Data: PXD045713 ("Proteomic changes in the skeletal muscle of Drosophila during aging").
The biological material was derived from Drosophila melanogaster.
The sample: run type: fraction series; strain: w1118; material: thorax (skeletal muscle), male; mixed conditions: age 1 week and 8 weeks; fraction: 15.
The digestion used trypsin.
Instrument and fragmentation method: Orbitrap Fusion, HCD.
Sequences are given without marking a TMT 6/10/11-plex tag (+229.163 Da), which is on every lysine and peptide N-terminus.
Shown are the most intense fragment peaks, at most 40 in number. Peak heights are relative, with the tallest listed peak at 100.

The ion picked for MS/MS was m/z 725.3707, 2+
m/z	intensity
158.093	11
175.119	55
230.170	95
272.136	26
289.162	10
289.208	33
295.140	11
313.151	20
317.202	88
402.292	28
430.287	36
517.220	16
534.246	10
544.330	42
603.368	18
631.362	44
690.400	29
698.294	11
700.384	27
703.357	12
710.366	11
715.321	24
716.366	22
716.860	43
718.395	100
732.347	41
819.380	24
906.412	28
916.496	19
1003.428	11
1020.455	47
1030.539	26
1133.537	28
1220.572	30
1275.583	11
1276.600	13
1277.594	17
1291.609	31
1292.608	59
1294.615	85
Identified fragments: 718.395 b5+ | 230.170 cleaved tag | 317.202 b1+ | 175.119 y1+ | 1020.455 y9+ | 631.362 b4+ | 716.860 precursor-NH3++ | 544.330 b3+ | 732.347 y6+ | 430.287 b2+ | 289.208 a1+ | 690.400 a5+ | 1133.537 y10+ | 906.412 y8+ | 402.292 a2+ | 700.384 b5-H2O+ | 1030.539 b8+ | 272.136 y2-NH3+ | 715.321 y6-NH3+ | 819.380 y7+ | 716.366 precursor-H2O++ | 313.151 internal PTN | 916.496 b7+ | 603.368 a4+ | 517.220 y4-NH3+ | 158.093 y1-NH3+ | 295.140 internal PTN-H2O | 1003.428 y9-NH3+ | 534.246 y4+ | 289.162 y2+
Top hit: SINSSPTNMNR
Match probability: 99%
Modified residues: only the fixed ones
Cleavages seen: 9 of 10
From protein: Unextended protein (uex, A0A0B7P9G0)
Protein positions: 753-763
Neutral mass: 1448.727 Da